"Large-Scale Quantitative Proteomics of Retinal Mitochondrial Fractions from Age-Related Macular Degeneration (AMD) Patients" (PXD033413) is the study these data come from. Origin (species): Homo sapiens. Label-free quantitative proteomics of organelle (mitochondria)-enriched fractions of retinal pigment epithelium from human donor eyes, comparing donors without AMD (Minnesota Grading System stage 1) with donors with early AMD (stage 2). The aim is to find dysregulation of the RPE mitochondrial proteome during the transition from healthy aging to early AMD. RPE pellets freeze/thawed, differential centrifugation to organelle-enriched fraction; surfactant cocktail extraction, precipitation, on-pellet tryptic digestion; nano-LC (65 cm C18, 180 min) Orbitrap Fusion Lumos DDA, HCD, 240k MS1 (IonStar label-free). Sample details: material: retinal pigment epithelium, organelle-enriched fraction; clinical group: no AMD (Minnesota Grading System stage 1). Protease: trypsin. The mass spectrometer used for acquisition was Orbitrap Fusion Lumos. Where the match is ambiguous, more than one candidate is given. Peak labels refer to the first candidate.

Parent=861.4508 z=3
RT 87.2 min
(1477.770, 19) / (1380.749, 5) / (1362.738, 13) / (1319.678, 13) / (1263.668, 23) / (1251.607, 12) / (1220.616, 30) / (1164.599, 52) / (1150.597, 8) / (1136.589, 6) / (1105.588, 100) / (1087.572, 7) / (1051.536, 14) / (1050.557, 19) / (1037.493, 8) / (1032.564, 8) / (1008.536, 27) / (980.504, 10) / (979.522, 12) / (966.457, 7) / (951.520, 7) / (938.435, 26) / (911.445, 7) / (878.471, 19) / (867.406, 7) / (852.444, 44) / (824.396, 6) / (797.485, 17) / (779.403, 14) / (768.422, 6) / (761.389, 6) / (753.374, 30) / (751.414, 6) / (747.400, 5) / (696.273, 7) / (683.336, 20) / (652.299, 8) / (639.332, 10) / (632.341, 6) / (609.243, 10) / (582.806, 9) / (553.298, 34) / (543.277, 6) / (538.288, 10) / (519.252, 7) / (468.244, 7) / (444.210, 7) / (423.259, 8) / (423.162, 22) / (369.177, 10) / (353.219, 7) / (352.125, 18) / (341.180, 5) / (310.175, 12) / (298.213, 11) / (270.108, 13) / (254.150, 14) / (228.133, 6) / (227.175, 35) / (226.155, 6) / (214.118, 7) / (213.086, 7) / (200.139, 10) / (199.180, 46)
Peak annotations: no assignments
Likeliest peptide: no confident match
Measured neutral mass: 2581.331 Da